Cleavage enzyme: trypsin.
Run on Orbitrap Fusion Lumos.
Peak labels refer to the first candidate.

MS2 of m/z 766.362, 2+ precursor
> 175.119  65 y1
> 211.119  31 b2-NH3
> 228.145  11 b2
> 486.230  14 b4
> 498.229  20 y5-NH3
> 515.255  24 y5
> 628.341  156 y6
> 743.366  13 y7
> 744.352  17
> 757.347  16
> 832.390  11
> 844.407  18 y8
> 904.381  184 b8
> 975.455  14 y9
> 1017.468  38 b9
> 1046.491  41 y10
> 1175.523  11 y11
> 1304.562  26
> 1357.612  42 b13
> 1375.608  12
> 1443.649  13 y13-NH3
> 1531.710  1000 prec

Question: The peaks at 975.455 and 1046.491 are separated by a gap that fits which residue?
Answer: Peak-to-peak difference 71.036; matches alanine (A), residue mass 71.037.

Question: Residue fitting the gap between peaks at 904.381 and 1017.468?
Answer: The gap is 113.087, which matches leucine or isoleucine (L/I), residue mass 113.084.

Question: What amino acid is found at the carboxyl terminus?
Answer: That is arginine (R).

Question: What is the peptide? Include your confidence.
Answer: AREEAMTDLPAGDR
Probability: 0.99

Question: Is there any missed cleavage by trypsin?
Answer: The number of missed sites is 1: after R2.

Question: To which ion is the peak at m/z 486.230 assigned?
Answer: m/z 486.230: b4, the first 4 residues (AREE), charge 1+.

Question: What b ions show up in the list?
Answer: b2, b4, b8, b9 and b13.

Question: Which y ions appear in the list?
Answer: y1, y5, y6, y7, y8, y9, y10 and y11.